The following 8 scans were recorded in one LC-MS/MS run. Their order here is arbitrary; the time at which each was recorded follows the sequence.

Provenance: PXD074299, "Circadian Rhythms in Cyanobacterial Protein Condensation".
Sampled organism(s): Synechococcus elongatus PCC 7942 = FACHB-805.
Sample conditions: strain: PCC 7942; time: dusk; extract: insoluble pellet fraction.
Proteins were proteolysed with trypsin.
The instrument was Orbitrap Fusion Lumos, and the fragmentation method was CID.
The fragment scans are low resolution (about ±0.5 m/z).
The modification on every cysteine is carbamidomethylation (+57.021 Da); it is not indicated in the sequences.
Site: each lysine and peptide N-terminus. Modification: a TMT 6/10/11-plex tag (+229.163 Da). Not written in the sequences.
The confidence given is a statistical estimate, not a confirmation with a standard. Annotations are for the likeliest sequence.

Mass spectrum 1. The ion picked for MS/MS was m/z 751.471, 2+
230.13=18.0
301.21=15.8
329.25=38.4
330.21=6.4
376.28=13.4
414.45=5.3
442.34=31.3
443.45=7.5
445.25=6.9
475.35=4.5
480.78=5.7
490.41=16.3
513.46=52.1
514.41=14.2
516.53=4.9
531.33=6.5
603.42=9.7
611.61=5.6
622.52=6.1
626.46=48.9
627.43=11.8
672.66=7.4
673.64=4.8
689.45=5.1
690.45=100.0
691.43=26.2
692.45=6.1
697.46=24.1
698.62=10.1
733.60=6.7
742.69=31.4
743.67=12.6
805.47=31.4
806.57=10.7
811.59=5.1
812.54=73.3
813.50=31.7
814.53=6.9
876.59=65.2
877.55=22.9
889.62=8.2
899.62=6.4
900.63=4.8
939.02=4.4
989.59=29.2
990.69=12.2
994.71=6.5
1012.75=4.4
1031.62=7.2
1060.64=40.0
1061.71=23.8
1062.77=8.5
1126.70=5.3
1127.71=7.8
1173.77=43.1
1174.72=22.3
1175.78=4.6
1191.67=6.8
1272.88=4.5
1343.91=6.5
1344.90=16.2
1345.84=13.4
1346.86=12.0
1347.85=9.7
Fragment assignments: [(376.28, "y1 +K"), (490.41, "y2 +N"), (603.42, "y3 +L"), (690.45, "y4 +S"), (805.47, "y5 +D"), (876.59, "y6 +A"), (989.59, "y7 +I"), (1060.64, "y8 +A"), (1173.77, "y9 +I"), (329.25, "b1 +V"), (442.34, "b2 +I"), (513.46, "b3 +A"), (626.46, "b4 +I"), (697.46, "b5 +A"), (812.54, "b6 +D"), (899.62, "b7 +S"), (1012.75, "b8 +L"), (1126.70, "b9 +N"), (994.71, "b8-H2O"), (301.21, "a1"), (414.45, "a2"), (742.69, "precursor-H2O(2+)"), (443.45, "b2 M+1"), (514.41, "b3 M+1"), (627.43, "b4 M+1"), (691.43, "y4 M+1"), (698.62, "b5 M+1"), (806.57, "y5 M+1"), (813.50, "b6 M+1"), (877.55, "y6 M+1"), (990.69, "y7 M+1"), (1061.71, "y8 M+1"), (1174.72, "y9 M+1")]
Putative peptide: VIAIADSLNK
Confidence: secure, 99%
RT: 77.5 min

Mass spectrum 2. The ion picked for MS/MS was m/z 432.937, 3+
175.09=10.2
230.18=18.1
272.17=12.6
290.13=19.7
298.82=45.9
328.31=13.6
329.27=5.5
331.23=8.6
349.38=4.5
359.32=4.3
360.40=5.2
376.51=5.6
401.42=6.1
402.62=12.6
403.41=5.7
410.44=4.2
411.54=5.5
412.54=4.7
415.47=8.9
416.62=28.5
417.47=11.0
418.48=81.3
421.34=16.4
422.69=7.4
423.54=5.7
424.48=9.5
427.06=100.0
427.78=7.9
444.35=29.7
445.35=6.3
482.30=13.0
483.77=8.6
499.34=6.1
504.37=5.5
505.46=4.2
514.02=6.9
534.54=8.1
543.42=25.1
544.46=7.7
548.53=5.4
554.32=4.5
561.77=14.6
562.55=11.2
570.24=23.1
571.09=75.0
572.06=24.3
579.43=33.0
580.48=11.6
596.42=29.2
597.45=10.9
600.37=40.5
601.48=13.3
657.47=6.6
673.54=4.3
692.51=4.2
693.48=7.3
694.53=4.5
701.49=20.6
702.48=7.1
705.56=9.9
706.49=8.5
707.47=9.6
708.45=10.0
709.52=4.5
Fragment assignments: [(175.09, "y1 +R"), (272.17, "y2 +P"), (499.34, "y4 +AR"), (596.42, "y5 +P"), (298.82, "y5(2+)"), (349.38, "y6(2+) +T"), (483.77, "y9(2+) +IVG"), (331.23, "b1 +T"), (444.35, "b2 +I"), (543.42, "b3 +V"), (600.37, "b4 +G"), (701.49, "b5 +T"), (482.30, "y4-NH3"), (418.48, "y8-H2O(2+)"), (445.35, "b2 M+1"), (544.46, "b3 M+1"), (597.45, "y5 M+1"), (601.48, "b4 M+1"), (702.48, "b5 M+1")]
Putative peptide: TIVGTPARPR
Confidence: secure, 99%
RT: 55.1 min

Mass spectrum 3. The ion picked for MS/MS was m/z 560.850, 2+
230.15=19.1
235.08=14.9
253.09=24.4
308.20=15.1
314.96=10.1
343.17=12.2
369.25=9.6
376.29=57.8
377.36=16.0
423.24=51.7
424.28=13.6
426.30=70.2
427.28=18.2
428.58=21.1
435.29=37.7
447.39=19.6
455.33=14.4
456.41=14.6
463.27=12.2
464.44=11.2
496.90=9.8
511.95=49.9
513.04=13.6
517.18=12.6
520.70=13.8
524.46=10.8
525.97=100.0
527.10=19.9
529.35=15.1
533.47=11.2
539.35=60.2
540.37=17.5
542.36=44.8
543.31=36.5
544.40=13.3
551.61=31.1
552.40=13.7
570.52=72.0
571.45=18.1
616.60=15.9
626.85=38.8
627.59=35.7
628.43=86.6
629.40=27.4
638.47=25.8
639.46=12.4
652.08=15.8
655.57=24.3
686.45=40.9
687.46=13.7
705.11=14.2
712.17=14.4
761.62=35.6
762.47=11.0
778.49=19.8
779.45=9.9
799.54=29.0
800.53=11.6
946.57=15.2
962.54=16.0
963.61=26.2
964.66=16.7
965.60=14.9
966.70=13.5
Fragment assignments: [(435.29, "y3 +LFR"), (778.49, "y6 +LTE"), (343.17, "b1 +L"), (456.41, "b2 +L"), (686.45, "b4 +TE"), (799.54, "b5 +L"), (946.57, "b6 +F"), (539.35, "b3-H2O"), (529.35, "a3"), (551.61, "precursor-H2O(2+)"), (540.37, "b3-H2O M+1"), (687.46, "b4 M+1"), (779.45, "y6 M+1"), (800.53, "b5 M+1")]
Putative peptide: LLTELFR
Confidence: probable, 90%
RT: 91.4 min

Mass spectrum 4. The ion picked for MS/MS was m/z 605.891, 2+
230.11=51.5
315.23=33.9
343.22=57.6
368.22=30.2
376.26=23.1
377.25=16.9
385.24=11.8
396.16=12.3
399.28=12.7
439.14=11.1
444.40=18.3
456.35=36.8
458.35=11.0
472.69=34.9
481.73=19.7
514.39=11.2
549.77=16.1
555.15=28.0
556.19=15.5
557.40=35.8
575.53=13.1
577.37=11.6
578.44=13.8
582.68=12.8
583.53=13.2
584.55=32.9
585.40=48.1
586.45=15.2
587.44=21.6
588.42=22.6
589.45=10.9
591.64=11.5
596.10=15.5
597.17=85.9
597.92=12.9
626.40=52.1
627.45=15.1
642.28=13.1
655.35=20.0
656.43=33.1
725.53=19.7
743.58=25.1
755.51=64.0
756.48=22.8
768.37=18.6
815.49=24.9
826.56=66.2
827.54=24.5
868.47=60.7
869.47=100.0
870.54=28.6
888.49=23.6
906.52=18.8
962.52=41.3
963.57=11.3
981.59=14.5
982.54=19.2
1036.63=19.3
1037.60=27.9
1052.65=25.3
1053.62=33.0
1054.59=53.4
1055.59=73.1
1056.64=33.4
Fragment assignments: [(385.24, "y3 +PLR"), (626.40, "y6 +GIA"), (755.51, "y7 +E"), (868.47, "y8 +I"), (343.22, "b1 +I"), (585.40, "b3 +IE"), (642.28, "b4 +G"), (826.56, "b6 +IA"), (1036.63, "b8 +PL"), (315.23, "a1"), (557.40, "a3"), (456.35, "y4 or b2"), (597.17, "precursor-H2O(2+)"), (586.45, "b3 M+1"), (627.45, "y6 M+1"), (756.48, "y7 M+1"), (827.54, "b6 M+1")]
Putative peptide: IIEGIAPLR
Confidence: secure, 99%
RT: 76.2 min

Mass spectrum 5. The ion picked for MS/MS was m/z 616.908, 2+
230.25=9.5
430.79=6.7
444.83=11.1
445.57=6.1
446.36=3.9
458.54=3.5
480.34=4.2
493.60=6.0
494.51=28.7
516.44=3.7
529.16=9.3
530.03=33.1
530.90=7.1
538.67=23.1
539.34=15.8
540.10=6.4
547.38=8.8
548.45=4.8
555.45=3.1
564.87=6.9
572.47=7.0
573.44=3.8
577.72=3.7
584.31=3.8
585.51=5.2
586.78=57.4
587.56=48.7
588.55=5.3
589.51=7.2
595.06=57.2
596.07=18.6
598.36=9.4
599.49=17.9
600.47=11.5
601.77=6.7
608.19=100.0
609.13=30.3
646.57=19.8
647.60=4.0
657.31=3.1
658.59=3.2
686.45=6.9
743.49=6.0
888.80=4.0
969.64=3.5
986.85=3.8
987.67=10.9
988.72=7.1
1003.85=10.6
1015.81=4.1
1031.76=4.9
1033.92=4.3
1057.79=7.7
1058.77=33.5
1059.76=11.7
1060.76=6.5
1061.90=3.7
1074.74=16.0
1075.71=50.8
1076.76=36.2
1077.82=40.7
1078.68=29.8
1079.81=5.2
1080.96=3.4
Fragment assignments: [(547.38, "y5"), (646.57, "y6 +V"), (686.45, "b2 +KV"), (888.80, "b4 +TT"), (444.83, "b4(2+)"), (987.67, "b5 +V"), (494.51, "b5(2+)"), (1058.77, "b6 +A"), (530.03, "b6(2+)"), (969.64, "b5-H2O"), (658.59, "a2"), (608.19, "precursor-H2O(2+)"), (647.60, "y6 M+1"), (988.72, "b5 M+1"), (1059.76, "b6 M+1")]
Putative peptide: KVTTVAR
Confidence: secure, 99%
RT: 53.6 min

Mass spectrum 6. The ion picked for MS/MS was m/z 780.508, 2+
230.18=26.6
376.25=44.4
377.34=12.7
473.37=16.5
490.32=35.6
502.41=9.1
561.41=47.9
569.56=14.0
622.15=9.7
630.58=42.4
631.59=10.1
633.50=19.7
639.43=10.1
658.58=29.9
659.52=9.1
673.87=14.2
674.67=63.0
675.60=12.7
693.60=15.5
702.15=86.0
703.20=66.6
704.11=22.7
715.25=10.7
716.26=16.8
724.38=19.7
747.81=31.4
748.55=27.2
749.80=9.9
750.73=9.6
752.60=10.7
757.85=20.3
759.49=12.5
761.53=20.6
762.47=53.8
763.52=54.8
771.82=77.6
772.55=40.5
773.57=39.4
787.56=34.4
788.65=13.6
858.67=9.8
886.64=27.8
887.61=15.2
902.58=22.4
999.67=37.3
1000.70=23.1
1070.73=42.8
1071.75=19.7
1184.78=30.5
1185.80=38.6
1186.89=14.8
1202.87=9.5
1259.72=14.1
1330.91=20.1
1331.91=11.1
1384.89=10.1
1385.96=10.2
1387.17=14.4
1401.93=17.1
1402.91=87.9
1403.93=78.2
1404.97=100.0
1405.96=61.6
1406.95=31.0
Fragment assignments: [(376.25, "y1 +K"), (490.32, "y2 +N"), (561.41, "y3 +A"), (674.67, "y4 +L"), (773.57, "y5 +V"), (902.58, "y6 +E"), (1259.72, "y7 +K"), (658.58, "b2 +AK"), (787.56, "b3 +E"), (886.64, "b4 +V"), (999.67, "b5 +L"), (1070.73, "b6 +A"), (1184.78, "b7 +N"), (473.37, "y2-NH3"), (759.49, "a3"), (858.67, "a4"), (630.58, "a2 or y7(2+)"), (771.82, "precursor-H2O(2+)"), (377.34, "y1 M+1"), (659.52, "b2 M+1"), (675.60, "y4 M+1"), (788.65, "b3 M+1"), (887.61, "b4 M+1"), (1000.70, "b5 M+1"), (1071.75, "b6 M+1")]
Putative peptide: AKEVLANK
Confidence: secure, 99%
RT: 60.4 min

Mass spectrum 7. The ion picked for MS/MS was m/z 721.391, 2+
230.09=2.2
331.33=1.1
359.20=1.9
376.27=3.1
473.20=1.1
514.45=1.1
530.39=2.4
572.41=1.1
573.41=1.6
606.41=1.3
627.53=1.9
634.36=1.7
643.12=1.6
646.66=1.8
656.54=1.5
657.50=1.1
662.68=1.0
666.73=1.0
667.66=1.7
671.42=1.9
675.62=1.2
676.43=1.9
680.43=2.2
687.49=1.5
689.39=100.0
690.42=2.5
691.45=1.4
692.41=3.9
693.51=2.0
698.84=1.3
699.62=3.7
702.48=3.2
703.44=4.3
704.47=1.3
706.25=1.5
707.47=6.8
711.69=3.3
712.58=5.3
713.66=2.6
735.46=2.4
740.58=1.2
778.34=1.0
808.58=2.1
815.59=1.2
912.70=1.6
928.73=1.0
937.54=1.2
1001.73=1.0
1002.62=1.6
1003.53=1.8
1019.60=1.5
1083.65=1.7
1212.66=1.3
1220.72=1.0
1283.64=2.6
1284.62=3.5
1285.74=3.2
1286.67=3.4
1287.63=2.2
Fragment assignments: [(376.27, "y1 +K"), (707.47, "y4 +PSF"), (808.58, "y5 +T"), (735.46, "b5"), (689.39, "y4-H2O"), (712.58, "precursor-H2O(2+)")]
Putative peptide: EM[Oxidation]GATPSFK
Confidence: secure, 98%
RT: 61.2 min

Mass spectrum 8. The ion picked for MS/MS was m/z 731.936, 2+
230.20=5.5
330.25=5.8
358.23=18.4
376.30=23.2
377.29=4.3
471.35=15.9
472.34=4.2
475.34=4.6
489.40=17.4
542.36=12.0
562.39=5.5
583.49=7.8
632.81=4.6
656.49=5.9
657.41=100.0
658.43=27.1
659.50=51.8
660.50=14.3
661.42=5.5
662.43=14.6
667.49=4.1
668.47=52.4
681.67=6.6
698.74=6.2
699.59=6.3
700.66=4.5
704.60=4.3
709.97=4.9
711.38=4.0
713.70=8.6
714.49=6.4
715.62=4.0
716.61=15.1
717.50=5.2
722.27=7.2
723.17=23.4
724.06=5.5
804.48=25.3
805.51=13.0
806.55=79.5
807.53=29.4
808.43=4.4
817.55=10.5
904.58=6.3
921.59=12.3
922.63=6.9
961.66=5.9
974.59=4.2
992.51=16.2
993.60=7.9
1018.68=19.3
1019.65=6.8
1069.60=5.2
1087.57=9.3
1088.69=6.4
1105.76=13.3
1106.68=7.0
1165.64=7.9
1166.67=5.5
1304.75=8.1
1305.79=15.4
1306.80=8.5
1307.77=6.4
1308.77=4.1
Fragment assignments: [(376.30, "y1 +K"), (475.34, "y2 +V"), (562.39, "y3 +S"), (659.50, "y4 +P"), (806.55, "y5 +F"), (921.59, "y6 +D"), (992.51, "y7 +A"), (1105.76, "y8 +L"), (358.23, "b1 +Q"), (471.35, "b2 +L"), (542.36, "b3 +A"), (657.41, "b4 +D"), (804.48, "b5 +F"), (1087.57, "b8 +PSV"), (904.58, "y6-NH3"), (974.59, "y7-H2O"), (1069.60, "b8-H2O"), (723.17, "precursor-H2O(2+)"), (377.29, "y1 M+1"), (472.34, "b2 M+1"), (658.43, "b4 M+1"), (660.50, "y4 M+1"), (805.51, "b5 M+1"), (807.53, "y5 M+1"), (922.63, "y6 M+1"), (993.60, "y7 M+1"), (1106.68, "y8 M+1")]
Putative peptide: QLADFPSVK
Confidence: secure, 99%
RT: 72.1 min